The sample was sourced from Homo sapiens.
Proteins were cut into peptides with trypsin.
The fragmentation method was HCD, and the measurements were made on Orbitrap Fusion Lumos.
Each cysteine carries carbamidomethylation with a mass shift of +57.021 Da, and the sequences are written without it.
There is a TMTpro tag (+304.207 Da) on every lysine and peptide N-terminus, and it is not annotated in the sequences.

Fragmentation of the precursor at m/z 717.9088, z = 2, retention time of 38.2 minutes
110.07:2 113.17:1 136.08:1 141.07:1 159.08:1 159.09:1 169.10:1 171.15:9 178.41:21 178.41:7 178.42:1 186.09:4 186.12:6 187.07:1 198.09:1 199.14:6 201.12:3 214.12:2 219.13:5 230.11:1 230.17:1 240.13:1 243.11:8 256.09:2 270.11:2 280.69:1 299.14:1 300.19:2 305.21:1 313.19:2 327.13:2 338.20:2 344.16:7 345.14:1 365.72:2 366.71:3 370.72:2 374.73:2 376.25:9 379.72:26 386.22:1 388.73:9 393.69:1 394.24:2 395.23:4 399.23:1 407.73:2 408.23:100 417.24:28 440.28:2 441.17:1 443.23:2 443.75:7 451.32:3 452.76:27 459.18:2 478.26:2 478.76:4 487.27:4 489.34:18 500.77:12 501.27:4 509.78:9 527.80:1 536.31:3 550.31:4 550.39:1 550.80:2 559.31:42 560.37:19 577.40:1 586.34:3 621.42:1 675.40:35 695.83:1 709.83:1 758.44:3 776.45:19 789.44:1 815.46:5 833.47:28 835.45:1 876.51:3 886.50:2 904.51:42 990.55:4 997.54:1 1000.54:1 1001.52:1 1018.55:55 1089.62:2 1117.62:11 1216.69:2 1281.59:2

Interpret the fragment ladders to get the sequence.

The neutral mass of the precursor (m/z 717.9088, 2+) is 1433.803 Da.

The b ions, taken from the N-terminus, build up from a proton (1.007):
b1 376.25: +375.24 = A with the terminal +304.21
b2 489.34: +113.09 = L/I
b3 560.37: +71.03 = A
b4 675.40: +115.03 = D
b5 776.45: +101.05 = T
b6 833.47: +57.02 = G
b7 904.51: +71.04 = A
b8 1018.55: +114.04 = N
b9 1117.62: +99.07 = V
b10 1216.69: +99.07 = V
From the last b ion up to MH+ less water: 200.11 = a gap that fits L/I + S, or T + V (order open)

Result: ALADTGANVV[gap 200.11], incomplete where a mass is shown. Each L may be isoleucine.

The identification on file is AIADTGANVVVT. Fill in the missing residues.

Gap 200.11 -> VT (200.116)
Total: 1433.805 Da calculated, 1433.803 Da from the precursor.

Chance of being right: 0.99
Peak assignments: y2 at 219.13; b1 at 376.25; b2 at 489.34; b3 at 560.37; b4 at 675.40; b5 at 776.45; b6 at 833.47; b7 at 904.51; b8 at 1018.55; b9 at 1117.62; b10 at 1216.69; y2-H2O at 201.12; y3-H2O at 300.19; b5-H2O at 758.44; b6-H2O at 815.46; b7-H2O at 886.50; b8-H2O at 1000.54; b8-NH3 at 1001.52; a7 at 876.51; a8 at 990.55; a9 at 1089.62; int(TGA) at 230.11; int(GAN) at 243.11; int(NVV) at 313.19; int(TGAN) at 344.16; int(ADTG) at 345.14; whole tag at 305.21